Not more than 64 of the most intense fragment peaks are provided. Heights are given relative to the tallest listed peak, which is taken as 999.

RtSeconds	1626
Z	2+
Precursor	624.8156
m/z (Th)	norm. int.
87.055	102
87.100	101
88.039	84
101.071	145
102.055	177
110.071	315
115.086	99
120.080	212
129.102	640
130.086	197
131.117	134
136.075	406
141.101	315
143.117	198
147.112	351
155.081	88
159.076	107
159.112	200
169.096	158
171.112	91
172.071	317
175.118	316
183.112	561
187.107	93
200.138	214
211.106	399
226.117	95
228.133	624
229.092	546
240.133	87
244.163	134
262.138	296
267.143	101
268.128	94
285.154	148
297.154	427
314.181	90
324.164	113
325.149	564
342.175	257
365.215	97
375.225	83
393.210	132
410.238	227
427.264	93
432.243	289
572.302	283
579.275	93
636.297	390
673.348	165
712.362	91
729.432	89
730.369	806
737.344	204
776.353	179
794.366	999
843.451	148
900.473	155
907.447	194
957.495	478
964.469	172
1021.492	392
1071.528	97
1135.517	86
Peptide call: LNGGLGTGM[Oxidation]GLDK
Est. probability: 99%
PTMs: oxidation on M9 | Matched intensity: 68% | Bonds covered: 11 of 12 | From protein: UTP--glucose-1-phosphate uridylyltransferase (PTTT1_LOCUS33050, A0A8J9X472) | Protein positions: 65-77 | Observed mass: 1247.617 Da
Peak labels: 147.112 -> y1 +K, 262.138 -> y2 +D, 375.225 -> y3 +L, 432.243 -> y4 +G, 579.275 -> y5 +M[Oxidation], 636.297 -> y6 +G, 737.344 -> y7 +T, 794.366 -> y8 +G, 907.447 -> y9 +L, 964.469 -> y10 +G, 1021.492 -> y11 +G, 228.133 -> b2 +LN, 285.154 -> b3 +G, 342.175 -> b4 +G, 129.102 -> y1-H2O, 130.086 -> y1-NH3, 572.302 -> y6-CH4SO, 673.348 -> y7-CH4SO, 730.369 -> y8-CH4SO, 776.353 -> y8-H2O, 843.451 -> y9-CH4SO, 900.473 -> y10-CH4SO, 957.495 -> y11-CH4SO, 211.106 -> b2-NH3, 267.143 -> b3-H2O, 268.128 -> b3-NH3, 324.164 -> b4-H2O, 325.149 -> b4-NH3, 200.138 -> a2, 314.181 -> a4, 143.117 -> internal GL-CO, 159.076 -> internal GT, 171.112 -> internal GL, 172.071 -> internal NG, 229.092 -> internal NGG, 87.055 -> N immonium, 88.039 -> D immonium

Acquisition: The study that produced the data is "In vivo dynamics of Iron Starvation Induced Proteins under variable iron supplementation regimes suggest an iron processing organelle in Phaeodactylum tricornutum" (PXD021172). Organism: Phaeodactylum tricornutum. Experimental condition: material: cells. The enzyme used for digestion was trypsin. Measured on Q Exactive Plus.